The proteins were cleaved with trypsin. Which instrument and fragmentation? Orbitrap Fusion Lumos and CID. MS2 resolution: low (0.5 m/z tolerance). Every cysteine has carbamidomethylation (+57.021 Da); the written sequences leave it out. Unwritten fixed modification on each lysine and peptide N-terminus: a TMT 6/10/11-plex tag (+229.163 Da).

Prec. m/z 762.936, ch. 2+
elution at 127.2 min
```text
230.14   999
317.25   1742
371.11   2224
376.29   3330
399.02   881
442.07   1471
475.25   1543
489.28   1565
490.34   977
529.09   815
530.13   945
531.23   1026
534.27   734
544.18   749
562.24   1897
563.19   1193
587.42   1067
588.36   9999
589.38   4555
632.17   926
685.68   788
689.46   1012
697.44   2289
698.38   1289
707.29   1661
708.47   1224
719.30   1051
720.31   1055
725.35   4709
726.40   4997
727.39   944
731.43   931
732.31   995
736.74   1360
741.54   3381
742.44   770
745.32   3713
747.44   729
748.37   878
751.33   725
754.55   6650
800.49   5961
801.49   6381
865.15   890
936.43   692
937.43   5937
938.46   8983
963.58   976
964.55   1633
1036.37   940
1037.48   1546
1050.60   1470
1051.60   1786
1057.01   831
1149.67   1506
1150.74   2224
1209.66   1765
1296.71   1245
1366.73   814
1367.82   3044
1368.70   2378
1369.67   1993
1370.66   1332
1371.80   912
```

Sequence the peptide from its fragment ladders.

The precursor at m/z 762.936 with charge 2+ has a neutral mass of 1523.857 Da.

Beginning at water plus a proton (19.018), read the y ions from the C-terminus:
y1 376.29: +357.27 = K(+229.16)
y2 489.28: +112.99 = L/I
y3 588.36: +99.08 = V
y5 800.49: +212.13 = a mass that would fit D + P, or L/I + V
y6 963.58: +163.09 = Y
y7 1050.60: +87.02 = S
The gap from the last y ion to the whole peptide (MH+) is 474.26, which corresponds to a mass that would fit M + N, after taking off the terminal +229.16

b ladder, read from the N-terminal end, beginning with a proton (1.007):
b1 317.25: +316.24 = S with the terminal +229.16
b3 475.25: +158.00 = a mass that would fit A + S, or G + T
b4 562.24: +86.99 = S
b5 725.35: +163.11 = Y
b7 937.43: +212.08 = a mass that would fit D + P, or L/I + V
b8 1036.37: +98.94 = V
b9 1149.67: +113.30 = L/I
Taking water and the last b ion from MH+ leaves 357.18 = K(+229.16)

Partial sequence: S[gap 158.00]SY[gap 212.08]VLK. I and L are not distinguished.

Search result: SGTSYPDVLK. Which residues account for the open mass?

158.00 Da is GT, whose residues add up to 158.069.
212.08 Da is PD, whose residues add up to 212.080.
Total: 1523.860 Da calculated, 1523.857 Da from the precursor.

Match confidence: confident
Identified fragments: b1 at 317.25, y1 at 376.29, b3 at 475.25, y2 at 489.28, a4 at 534.27, b4-18 at 544.18, b4 at 562.24, y3 at 588.36, y3+i at 589.38, b5-18 at 707.29, b5 at 725.35, y5 at 800.49, b7 at 937.43, y6 at 963.58, b8 at 1036.37, y7 at 1050.60, b9 at 1149.67